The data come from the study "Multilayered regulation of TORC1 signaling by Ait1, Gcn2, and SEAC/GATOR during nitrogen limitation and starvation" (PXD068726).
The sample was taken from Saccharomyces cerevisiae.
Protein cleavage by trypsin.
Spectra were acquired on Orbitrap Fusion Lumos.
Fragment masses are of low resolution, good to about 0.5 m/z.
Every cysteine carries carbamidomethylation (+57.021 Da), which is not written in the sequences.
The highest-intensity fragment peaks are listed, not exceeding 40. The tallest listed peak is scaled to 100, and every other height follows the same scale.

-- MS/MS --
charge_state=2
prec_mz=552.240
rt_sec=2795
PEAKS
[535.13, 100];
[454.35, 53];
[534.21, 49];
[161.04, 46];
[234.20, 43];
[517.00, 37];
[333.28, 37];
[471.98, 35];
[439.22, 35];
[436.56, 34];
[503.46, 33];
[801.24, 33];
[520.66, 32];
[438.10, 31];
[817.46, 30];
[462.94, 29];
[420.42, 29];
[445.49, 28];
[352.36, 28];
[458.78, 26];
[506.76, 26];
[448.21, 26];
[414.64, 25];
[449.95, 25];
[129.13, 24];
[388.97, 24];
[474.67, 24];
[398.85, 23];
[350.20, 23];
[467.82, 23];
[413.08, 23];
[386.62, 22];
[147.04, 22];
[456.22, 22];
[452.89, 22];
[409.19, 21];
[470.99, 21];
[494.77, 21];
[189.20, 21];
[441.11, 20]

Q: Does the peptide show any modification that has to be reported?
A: Yes, the peptide bears phosphorylation on S4.

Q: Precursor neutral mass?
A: A neutral mass of 1102.465 Da follows from (m/z − 1.00728) × 2.

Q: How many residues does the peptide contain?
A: Residue count: 10.

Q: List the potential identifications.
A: {"TSNS[Phospho]VSDVSK": "95%"}

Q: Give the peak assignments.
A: y1-H2O 129.13, y1 147.04, a2 161.04, b2 189.20, y2 234.20, y3 333.28, y7-H3PO4^2 352.36, y8-H3PO4^2 409.19, y4 448.21, y9-H3PO4^2 or b4-NH3 452.89, p-H3PO4^2 503.46, y5 535.13, y7 801.24, y8-H3PO4 817.46

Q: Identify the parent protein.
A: Tricalbin-3 (TCB3, Q03640), residues 64 to 73.

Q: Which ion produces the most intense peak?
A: m/z 535.13: y5, the last 5 residues (SDVSK), charge 1+.

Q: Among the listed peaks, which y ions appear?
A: y1, y2, y3, y4, y5 and y7.

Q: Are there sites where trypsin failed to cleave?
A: The peptide contains none.